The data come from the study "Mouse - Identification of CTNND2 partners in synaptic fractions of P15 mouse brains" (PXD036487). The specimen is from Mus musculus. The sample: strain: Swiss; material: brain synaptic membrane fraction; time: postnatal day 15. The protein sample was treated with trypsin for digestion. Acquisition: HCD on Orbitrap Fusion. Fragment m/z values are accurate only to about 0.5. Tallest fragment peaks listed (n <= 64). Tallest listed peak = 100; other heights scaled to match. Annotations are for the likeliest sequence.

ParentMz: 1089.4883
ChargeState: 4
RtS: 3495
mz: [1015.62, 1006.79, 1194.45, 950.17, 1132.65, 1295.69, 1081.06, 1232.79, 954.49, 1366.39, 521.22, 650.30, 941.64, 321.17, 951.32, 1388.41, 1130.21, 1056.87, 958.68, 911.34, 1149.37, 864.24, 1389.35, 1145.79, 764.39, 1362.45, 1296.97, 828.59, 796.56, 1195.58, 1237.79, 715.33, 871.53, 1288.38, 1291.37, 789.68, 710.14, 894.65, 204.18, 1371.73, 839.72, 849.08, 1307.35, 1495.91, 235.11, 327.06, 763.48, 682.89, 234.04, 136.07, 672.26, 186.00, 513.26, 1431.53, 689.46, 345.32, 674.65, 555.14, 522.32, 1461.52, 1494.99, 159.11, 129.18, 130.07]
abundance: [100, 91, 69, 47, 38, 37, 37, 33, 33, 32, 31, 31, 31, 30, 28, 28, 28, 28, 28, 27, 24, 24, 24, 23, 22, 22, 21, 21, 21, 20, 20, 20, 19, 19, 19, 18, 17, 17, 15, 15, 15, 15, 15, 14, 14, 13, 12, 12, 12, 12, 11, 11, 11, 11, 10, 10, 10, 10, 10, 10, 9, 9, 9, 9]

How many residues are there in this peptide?
39 residues.

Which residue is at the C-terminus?
Lysine, written K.

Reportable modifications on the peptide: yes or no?
Nope.

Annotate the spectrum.
1015.62 -> b18^2 | 1194.45 -> y11 | 1295.69 -> y12 | 1366.39 -> y13 or b24^2 | 521.22 -> y5 | 650.30 -> y6 | 941.64 -> y17^2 | 321.17 -> y3 | 911.34 -> b24^3 | 864.24 -> y8 | 828.59 -> b14^2 | 796.56 -> b21^3 | 1195.58 -> y11 13C | 1237.79 -> b22^2 | 1307.35 -> y24^2 | 763.48 -> y7 | 234.04 -> y2 | 136.07 -> Imm-Y | 522.32 -> y5 13C | 1494.99 -> b26^2

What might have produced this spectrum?
SHSTYDHVRDQTVESSSLPMESQEEEATENSTLESLSSK, probability 99%